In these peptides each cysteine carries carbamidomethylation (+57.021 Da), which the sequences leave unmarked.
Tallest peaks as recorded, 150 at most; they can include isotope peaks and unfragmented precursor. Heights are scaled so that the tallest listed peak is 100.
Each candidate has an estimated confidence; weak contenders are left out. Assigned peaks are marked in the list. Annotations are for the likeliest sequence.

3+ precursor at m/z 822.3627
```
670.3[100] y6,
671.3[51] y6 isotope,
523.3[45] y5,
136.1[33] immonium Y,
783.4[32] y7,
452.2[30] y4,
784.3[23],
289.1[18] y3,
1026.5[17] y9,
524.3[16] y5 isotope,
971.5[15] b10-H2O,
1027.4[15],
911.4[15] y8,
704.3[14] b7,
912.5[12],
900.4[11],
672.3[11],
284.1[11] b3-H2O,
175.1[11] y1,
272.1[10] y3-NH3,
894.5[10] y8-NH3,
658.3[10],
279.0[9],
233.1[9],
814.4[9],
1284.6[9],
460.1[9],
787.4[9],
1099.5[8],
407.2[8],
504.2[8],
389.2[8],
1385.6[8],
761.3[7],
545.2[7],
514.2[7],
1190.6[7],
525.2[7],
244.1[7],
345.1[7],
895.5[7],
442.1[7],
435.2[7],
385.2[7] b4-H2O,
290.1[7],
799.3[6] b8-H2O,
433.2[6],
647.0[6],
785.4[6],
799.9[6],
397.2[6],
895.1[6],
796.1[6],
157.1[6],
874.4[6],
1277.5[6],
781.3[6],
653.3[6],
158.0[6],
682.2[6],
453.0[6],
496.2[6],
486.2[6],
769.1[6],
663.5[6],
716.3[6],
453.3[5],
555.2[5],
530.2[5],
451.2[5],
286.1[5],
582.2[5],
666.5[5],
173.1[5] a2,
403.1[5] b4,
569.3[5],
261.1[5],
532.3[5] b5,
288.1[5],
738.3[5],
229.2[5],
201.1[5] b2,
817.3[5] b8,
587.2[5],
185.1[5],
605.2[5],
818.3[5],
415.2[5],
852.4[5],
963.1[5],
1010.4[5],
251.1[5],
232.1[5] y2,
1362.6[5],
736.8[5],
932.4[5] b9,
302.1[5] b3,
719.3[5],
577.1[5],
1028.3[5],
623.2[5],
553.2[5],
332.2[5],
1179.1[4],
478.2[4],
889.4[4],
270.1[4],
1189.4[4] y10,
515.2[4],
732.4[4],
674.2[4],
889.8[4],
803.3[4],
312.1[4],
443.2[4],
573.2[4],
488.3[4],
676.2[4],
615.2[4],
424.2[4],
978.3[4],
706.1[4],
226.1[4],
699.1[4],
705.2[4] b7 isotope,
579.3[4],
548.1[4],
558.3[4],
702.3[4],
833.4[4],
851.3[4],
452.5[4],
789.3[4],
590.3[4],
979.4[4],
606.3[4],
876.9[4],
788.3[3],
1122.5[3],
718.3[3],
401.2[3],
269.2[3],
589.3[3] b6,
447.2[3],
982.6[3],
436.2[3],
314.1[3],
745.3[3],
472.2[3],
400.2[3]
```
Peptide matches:
  VTTTEGDIDGDGDYDQIFAYGGR (very high)
Modifications: none; Monoisotopic mass: 2464.0666 Da; Mass error: -0.2 ppm; Source protein: Hemolysin-type calcium-binding region (Tery_3467, Q10YW6); Taxon: Trichodesmium erythraeum; Precursor neutral mass: 2464.066 Da; Order not shown by the fragments: V1-T2, G10-D13

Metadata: Sample origin: Trichodesmium erythraeum IMS101. Experimental condition: strain: IMS101. Proteins were cut into peptides with trypsin. Spectra from Orbitrap Fusion. MS2 resolution: low (0.5 m/z tolerance).